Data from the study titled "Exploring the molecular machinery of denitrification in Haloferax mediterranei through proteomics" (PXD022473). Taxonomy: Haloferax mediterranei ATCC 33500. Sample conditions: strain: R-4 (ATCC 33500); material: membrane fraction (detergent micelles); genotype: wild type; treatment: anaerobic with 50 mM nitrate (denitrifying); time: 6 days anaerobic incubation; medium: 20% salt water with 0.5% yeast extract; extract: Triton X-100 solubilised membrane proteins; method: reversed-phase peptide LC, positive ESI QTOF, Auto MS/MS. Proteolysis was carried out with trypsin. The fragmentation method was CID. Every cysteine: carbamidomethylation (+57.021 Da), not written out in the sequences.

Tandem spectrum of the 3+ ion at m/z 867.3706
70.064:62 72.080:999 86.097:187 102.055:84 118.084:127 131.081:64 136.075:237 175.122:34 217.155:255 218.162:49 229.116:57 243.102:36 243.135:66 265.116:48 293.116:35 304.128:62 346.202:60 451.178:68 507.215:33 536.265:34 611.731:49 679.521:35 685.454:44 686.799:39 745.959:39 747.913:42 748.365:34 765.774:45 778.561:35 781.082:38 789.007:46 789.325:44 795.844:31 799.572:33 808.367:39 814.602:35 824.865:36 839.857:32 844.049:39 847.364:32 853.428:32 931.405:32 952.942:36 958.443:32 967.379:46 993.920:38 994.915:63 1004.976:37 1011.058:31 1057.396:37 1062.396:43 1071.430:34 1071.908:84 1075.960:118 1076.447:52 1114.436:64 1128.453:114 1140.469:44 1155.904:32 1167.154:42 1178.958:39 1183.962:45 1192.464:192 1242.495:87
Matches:
1. GTYEYYCIPHEMNGMVGTIEVV, carrying a potassium ion in place of a proton (+37.956 Da) at an undetermined site - 40%
Measured neutral mass: 2599.090 Da
Peak identities:
mz,ion
118.08,y1
217.16,y2
346.20,y3
993.92,y17^2+
451.18,b4
1071.43,b18^2+
1192.46,b20^2+
304.13,b3-H2O
1062.40,b18-H2O^2+
1183.96,b20-NH3^2+
131.08,a2
229.12,internal EV
265.12,internal TY
70.06,imm(P)
72.08,imm(V)
86.10,imm(L/I)
102.06,imm(E)
136.08,imm(Y)